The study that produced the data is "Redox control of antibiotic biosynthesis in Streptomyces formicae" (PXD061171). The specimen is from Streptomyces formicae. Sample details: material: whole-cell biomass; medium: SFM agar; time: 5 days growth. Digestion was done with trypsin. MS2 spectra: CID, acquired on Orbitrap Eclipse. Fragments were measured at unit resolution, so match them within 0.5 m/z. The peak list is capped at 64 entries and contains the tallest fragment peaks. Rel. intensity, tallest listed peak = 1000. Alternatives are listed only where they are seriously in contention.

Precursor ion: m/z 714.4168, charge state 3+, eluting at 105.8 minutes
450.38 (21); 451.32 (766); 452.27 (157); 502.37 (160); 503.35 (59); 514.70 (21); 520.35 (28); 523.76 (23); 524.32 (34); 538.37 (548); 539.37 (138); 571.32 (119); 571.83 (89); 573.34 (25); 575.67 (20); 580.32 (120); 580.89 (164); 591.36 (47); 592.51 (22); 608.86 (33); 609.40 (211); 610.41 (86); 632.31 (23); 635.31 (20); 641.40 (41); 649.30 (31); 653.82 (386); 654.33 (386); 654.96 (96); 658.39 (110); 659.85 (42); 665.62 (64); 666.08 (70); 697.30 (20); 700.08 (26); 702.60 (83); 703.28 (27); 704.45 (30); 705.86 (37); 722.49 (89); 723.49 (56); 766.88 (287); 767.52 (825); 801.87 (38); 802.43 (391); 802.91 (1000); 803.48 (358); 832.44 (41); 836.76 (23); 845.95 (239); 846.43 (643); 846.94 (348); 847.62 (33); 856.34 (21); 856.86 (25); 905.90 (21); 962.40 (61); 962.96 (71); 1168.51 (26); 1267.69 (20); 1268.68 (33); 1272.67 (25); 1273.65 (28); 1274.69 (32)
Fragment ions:
y_1	451.32
y_1 isotope	452.27
y_2-H2O	520.35
b_7^2+	523.76
y_2	538.37
y_2 isotope	539.37
b_8-H2O^2+	571.32
b_8^2+	580.32
y_3-H2O	591.36
y_3-H2O isotope	592.51
y_3	609.40
y_3 isotope	610.41
b_9^2+	653.82
y_4-H2O	704.45
y_4	722.49
b_11^2+	766.88
b_12^2+	802.91
b_13^2+	846.43
Best hit: [TMTpro]-DLDPAETLFIIASK[TMTpro], 90%
PTMs: a TMTpro tag on the N-terminus and a TMTpro tag on K14
Monoisotopic mass: 2140.2277 Da
Cleavages seen: 7 of 13
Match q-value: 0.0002
Protein's organism: Streptomyces formicae